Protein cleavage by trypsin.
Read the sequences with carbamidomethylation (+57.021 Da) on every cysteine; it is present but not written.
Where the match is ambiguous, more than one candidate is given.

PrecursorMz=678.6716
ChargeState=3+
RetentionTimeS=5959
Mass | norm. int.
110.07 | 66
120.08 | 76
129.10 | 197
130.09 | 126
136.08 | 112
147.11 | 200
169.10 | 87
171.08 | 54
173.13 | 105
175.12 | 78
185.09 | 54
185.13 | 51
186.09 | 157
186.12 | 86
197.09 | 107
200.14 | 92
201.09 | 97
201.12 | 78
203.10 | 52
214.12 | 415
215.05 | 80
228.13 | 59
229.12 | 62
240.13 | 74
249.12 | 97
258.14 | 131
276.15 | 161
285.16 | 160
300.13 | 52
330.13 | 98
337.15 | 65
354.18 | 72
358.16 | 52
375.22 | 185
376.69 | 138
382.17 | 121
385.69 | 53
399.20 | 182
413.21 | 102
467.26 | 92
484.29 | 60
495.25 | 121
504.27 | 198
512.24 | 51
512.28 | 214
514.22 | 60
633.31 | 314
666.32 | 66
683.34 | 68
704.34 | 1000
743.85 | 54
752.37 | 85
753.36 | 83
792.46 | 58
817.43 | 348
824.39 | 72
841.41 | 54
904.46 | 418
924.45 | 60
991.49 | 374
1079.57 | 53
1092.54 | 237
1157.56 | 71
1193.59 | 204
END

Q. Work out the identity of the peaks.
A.
147.11,y1
276.15,y2
375.22,y3
504.27,y4
633.31,y5
704.34,y6
817.43,y7
904.46,y8
991.49,y9
1092.54,y10
1193.59,y11
214.12,b2
285.16,b3
399.20,b4
512.28,b5
683.34,b7
841.41,b9
129.10,y1-H2O
130.09,y1-NH3
258.14,y2-H2O
197.09,b2-NH3
382.17,b4-NH3
495.25,b5-NH3
666.32,b7-NH3
752.37,b8-H2O
824.39,b9-NH3
924.45,b10-H2O
186.12,a2
484.29,a5
173.13,int. SI-CO
185.09,int. TT-H2O
185.13,int. IA
186.09,int. NA
200.14,int. NI-CO
201.09,int. AE
201.12,int. SI
203.10,int. TT
228.13,int. NI
229.12,int. EV
300.13,int. NAN
330.13,int. AEE
358.16,int. EEV
413.21,int. NANI

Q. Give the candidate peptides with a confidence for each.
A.
1) VNANIGNSATTSSIAEEVEK | almost certain

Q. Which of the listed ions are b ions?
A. b2, b3, b4, b5, b7 and b9.

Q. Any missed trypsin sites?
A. No missed cleavages.

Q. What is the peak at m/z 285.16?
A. The ion b3 gives the peak at m/z 285.16; it corresponds to the first 3 residues (VNA), charge 1+.

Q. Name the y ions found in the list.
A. y1, y2, y3, y4, y5, y6, y7, y8, y9, y10 and y11.